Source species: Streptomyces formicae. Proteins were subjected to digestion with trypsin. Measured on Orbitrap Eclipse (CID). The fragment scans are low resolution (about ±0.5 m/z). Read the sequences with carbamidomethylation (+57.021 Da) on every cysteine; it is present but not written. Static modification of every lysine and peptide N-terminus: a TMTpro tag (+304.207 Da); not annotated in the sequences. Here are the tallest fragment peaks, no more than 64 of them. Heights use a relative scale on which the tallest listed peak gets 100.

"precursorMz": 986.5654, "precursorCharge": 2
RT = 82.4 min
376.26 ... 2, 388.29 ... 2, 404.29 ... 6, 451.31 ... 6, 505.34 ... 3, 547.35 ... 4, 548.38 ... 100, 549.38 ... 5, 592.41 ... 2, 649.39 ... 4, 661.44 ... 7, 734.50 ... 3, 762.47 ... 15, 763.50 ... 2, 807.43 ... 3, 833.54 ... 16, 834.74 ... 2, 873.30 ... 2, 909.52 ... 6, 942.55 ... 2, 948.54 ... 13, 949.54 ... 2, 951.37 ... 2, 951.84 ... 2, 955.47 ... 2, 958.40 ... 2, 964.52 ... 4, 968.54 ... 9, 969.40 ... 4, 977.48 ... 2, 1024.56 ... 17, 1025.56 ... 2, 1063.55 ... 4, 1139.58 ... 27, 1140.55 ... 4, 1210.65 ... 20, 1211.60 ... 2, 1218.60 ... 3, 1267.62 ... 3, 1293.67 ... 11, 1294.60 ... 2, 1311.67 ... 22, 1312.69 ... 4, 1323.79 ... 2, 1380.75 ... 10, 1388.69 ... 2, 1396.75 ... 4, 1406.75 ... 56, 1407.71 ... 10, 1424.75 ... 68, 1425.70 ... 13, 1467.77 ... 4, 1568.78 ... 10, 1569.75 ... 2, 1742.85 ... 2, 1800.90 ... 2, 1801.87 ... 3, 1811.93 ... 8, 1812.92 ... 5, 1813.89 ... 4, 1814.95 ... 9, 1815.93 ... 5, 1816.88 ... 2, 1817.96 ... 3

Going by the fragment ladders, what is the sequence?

With a charge of 2+, the precursor at m/z 986.5654 amounts to 1971.116 Da as a neutral molecule.

Reading the y ions from the C-terminus, with water plus a proton (19.018) as the start:
y1 451.31: +432.29 = K(+304.21)
y2 548.38: +97.07 = P
y3 661.44: +113.06 = L/I
y5 833.54: +172.10 = a gap that may be A + T, or D + G (this step gives no order)
y6 948.54: +115.00 = D
y7 1063.55: +115.01 = D
y9 1323.79: +260.24 = a gap that may be E + M, or F + L/I, or L/I + M(+15.99), or P + Y (this step gives no order)
y10 1380.75: +56.96 = G
y11 1467.77: +87.02 = S
y12 1568.78: +101.01 = T
What remains between the final y ion and the whole peptide (MH+)? 403.34 = V with the terminal +304.21

b ladder from the N-terminus, baseline proton = 1.007:
b1 404.29: +403.28 = V with the terminal +304.21
b2 505.34: +101.05 = T
b3 592.41: +87.07 = S
b4 649.39: +56.98 = G
b6 909.52: +260.13 = a gap that may be E + M, or F + L/I, or L/I + M(+15.99), or P + Y (this step gives no order)
b7 1024.56: +115.04 = D
b8 1139.58: +115.02 = D
b10 1311.67: +172.09 = a gap that may be A + T, or D + G (this step gives no order)
b11 1424.75: +113.08 = L/I
The last b ion falls 529.36 short of MH+ minus water, which corresponds to a gap that may be K(+304.21) + P (this step gives no order)

What the steps support is VTSG[260.13]DD[172.09]LPK; they leave the rest open. L = Leu or Ile.

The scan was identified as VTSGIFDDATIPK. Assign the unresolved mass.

Gap 260.13 -> IF (260.152)
Gap 172.09 -> AT (172.085)
Peptide mass: 1971.117 Da (calculated).

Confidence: 99%
Peak assignments:
  376.26 a(1)
  404.29 b(1)
  451.31 y(1)
  505.34 b(2)
  548.38 y(2)
  549.38 y(2) isotope
  592.41 b(3)
  649.39 b(4)
  661.44 y(3)
  762.47 b(5) or y(4)
  833.54 y(5)
  834.74 y(5) isotope
  909.52 b(6)
  948.54 y(6)
  949.54 y(6) isotope
  1024.56 b(7)
  1025.56 b(7) isotope
  1063.55 y(7)
  1139.58 b(8)
  1140.55 b(8) isotope
  1210.65 y(8) or b(9)
  1293.67 b(10)-H2O
  1311.67 b(10)
  1312.69 b(10) isotope
  1323.79 y(9)
  1380.75 y(10)
  1396.75 a(11)
  1406.75 b(11)-H2O
  1407.71 b(11)-H2O isotope
  1424.75 b(11)
  1425.70 b(11) isotope
  1467.77 y(11)
  1568.78 y(12)
  1569.75 y(12) isotope